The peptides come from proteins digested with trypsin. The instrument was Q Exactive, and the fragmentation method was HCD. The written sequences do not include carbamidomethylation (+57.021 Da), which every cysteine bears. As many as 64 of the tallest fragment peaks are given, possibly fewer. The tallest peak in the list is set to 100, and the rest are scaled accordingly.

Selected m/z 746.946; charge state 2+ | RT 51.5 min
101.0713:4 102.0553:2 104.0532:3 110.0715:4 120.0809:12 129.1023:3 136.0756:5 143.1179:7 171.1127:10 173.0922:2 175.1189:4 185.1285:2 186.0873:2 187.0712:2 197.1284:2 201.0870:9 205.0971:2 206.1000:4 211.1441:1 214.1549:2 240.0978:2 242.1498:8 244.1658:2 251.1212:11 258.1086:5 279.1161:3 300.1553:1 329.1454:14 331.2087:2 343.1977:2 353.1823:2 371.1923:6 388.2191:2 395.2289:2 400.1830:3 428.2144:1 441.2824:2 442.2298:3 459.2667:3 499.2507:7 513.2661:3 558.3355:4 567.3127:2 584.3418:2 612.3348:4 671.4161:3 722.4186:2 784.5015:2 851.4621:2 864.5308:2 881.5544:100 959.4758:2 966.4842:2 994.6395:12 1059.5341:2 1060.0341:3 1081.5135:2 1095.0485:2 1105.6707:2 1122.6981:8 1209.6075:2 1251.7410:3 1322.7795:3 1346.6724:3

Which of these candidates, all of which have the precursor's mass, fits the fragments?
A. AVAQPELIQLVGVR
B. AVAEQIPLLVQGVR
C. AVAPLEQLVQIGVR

The answer is AVAEQIPLLVQGVR, option B.

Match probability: 0.99
Explained peaks: 101.0713 is immonium Q, 102.0553 is immonium E, 143.1179 is a2, 171.1127 is b2, 173.0922 is internal AE-CO, 175.1189 is y1, 186.0873 is internal QG, 201.0870 is internal AE, 211.1441 is internal IP, 214.1549 is a3, 240.0978 is internal EQ-H2O, 242.1498 is b3, 258.1086 is internal EQ, 300.1553 is internal VAE, 329.1454 is internal AEQ, 331.2087 is y3, 343.1977 is a4, 353.1823 is b4-H2O, 371.1923 is b4, 428.2144 is internal VAEQ, 441.2824 is y8^2, 442.2298 is internal AEQI, 459.2667 is y4, 499.2507 is b5, 558.3355 is y5, 584.3418 is a6, 612.3348 is b6, 671.4161 is y6, 784.5015 is y7, 864.5308 is y8-NH3, 881.5544 is y8, 994.6395 is y9, 1105.6707 is y10-NH3, 1122.6981 is y10, 1251.7410 is y11, 1322.7795 is y12
Likely co-fragmented peptide: MFFGEGQASLSFSHLHKDDEGLYTLR [z=4] - 279.1161 is b2, 722.4186 is y6, 851.4621 is y7, 966.4842 is y8, 1081.5135 is y9, 1209.6075 is y10, 1346.6724 is y11